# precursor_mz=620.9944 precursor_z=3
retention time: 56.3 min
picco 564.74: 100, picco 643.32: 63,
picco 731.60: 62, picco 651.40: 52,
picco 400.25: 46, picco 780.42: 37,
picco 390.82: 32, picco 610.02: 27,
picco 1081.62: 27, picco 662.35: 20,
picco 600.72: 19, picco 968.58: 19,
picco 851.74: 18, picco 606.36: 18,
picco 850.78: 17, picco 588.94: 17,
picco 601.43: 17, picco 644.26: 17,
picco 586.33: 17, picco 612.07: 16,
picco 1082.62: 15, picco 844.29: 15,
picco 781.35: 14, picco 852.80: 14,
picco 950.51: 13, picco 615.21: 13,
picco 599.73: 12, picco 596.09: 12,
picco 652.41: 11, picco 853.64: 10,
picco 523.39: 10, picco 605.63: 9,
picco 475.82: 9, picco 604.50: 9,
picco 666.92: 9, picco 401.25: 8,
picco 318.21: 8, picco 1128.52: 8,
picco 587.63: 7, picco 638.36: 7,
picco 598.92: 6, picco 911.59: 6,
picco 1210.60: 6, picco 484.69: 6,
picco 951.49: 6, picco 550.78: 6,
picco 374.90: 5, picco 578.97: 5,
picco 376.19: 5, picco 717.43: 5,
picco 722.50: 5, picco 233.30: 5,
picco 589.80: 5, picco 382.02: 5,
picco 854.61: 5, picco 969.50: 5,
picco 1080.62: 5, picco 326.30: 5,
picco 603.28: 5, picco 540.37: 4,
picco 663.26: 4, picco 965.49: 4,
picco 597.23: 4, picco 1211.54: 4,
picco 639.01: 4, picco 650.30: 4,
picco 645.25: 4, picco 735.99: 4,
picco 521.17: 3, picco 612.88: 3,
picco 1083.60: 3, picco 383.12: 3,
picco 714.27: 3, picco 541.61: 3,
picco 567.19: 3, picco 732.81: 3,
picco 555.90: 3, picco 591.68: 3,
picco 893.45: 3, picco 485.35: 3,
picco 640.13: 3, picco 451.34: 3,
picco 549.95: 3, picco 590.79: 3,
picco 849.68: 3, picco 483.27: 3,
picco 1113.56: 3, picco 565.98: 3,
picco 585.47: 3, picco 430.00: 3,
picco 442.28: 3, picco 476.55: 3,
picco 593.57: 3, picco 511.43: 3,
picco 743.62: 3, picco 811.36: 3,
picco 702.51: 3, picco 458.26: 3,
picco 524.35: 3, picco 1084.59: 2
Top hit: [TMTpro]-AFQPYGLHGGEPGAR (99%)
Chemical formula: C78[13C]7H126N22[15N]2O23 | Calculated monoisotopic mass: 1859.9603 Da | Precursor error: +0.6 ppm | Share of listed intensity explained: 52% | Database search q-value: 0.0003 | Source protein: 5-oxoprolinase (Oplah, P97608) | Organism: Rattus norvegicus | Residues whose order the peaks leave open: P12-A14
Annotation: 400.25 = y4, 586.33 = y6, 643.32 = y7, 780.42 = y8, 390.82 = y8²⁺, 893.45 = y9, 950.51 = y10, 475.82 = y10²⁺, 1113.56 = y11, 1210.60 = y12, 605.63 = y12²⁺, 376.19 = b1, 523.39 = b2, 651.40 = b3, 911.59 = b5, 968.58 = b6, 1081.62 = b7, 610.02 = b8²⁺, 638.36 = b9²⁺, 666.92 = b10²⁺, 731.60 = b11²⁺, 844.29 = b14²⁺, 615.21 = parent-H2O³⁺, 401.25 = y4 isotope, 524.35 = b2 isotope, 644.26 = y7 isotope, 652.41 = b3 isotope, 781.35 = y8 isotope, 969.50 = b6 isotope, 1082.62 = b7 isotope, 1211.54 = y12 isotope

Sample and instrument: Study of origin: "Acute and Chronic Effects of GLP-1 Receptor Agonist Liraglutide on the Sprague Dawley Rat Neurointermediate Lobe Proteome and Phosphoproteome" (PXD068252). Sample origin: Rattus norvegicus. Experimental condition: material: neurointermediate lobe of pituitary; strain: Sprague Dawley; fraction: 12. The proteins underwent trypsin digestion. Acquired on Orbitrap Fusion Lumos with CID. Low-resolution MS/MS; allow 0.5 m/z on fragment masses.